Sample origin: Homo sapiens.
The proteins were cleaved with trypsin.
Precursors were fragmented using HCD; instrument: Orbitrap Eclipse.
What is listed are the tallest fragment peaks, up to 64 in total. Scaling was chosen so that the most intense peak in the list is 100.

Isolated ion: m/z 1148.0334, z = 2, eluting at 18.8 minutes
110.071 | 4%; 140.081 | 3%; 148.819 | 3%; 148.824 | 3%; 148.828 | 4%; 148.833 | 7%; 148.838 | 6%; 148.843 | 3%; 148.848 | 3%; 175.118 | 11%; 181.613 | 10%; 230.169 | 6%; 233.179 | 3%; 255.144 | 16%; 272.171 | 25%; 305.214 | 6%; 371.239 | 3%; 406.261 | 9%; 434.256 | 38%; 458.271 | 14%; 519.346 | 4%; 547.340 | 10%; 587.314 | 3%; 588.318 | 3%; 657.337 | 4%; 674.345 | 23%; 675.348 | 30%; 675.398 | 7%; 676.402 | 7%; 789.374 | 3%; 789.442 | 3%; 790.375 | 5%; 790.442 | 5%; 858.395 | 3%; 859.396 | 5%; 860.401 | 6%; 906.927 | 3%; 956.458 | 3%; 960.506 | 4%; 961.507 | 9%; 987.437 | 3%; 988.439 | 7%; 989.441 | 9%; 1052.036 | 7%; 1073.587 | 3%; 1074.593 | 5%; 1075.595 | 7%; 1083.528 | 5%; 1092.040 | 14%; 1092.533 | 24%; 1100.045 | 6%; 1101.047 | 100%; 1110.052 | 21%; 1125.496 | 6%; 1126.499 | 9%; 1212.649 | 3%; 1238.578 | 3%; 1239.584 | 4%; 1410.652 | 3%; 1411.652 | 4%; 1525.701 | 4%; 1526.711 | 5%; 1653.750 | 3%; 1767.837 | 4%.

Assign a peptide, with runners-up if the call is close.
[+304.2071]-EIQNGNLHES[+79.9663]DSESVPR, probability 0.99

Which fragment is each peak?
110.07: imm. H | 175.12: y1 | 255.14: y2-NH3 | 272.17: y2 | 305.21: intact tag | 371.24: y3 | 406.26: a1 | 434.26: b1 | 458.27: y4 | 519.35: a2 | 547.34: b2 | 587.31: y5 | 674.35: y6 | 675.40: b3 | 789.37: y7 | 789.44: b4 | 858.40: y8-H3PO4 | 960.51: b6 | 987.44: y9-H3PO4 | 1073.59: b7